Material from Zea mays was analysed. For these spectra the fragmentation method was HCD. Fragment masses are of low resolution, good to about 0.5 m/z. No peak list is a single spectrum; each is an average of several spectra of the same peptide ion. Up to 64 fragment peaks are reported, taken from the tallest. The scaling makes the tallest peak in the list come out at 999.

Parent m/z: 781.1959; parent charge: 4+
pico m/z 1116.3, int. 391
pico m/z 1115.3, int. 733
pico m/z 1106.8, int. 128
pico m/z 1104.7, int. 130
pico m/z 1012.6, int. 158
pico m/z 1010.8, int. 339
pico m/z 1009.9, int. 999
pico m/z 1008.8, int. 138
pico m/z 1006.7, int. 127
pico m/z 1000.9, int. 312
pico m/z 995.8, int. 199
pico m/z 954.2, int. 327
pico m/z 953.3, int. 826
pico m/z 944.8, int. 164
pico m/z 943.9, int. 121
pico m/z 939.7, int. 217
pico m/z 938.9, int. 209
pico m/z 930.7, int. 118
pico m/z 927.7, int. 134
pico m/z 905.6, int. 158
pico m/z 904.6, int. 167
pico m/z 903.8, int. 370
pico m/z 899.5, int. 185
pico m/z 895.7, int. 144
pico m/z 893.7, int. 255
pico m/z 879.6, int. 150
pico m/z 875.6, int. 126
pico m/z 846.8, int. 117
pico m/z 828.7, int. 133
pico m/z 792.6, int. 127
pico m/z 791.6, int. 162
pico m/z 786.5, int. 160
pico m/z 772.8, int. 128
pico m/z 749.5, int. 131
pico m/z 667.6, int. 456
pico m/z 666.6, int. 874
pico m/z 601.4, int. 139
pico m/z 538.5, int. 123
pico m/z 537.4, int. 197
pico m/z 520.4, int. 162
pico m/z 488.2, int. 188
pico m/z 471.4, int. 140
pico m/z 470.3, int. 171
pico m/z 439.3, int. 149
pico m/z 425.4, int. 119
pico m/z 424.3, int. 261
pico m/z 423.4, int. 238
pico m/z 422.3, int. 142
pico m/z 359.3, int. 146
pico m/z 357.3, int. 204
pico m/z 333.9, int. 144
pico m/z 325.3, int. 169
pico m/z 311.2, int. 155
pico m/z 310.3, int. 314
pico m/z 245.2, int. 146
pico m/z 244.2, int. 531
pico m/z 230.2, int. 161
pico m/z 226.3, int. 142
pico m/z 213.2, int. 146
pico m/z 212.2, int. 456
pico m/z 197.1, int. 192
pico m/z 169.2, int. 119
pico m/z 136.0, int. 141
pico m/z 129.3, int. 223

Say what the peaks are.
y2 +PK 244.2, y3 +L 357.3, y4 +L 470.3, y6 +PV 666.6, y6 2+ 333.9, y8 +IN 893.7, y10 +PN 1104.7, b2 +ND 230.2, b3 +E 359.3, b4 +E 488.2, b5 +L 601.4, b7 +GK 786.5, b8 +L 899.5, b9 +L 1012.6, b16 2+ 846.8, b18 2+ +GG 903.8, b19 2+ +V 953.3, b20 2+ +L 1009.9, b22 2+ +PN 1115.3, y2-H2O 226.3, b2-H2O 212.2, y6 13C 667.6

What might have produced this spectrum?
NDEELGKLLTGVTIAHGGVLPNINPVLLPK (high)

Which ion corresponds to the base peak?
Assignment for m/z 1009.9: b20 2+, i.e. the first 20 residues (NDEELGKLLTGVTIAHGGVL), charge 2+.

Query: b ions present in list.
b2, b3, b4, b5, b7, b8, b9, b16, b18, b19, b20 and b22.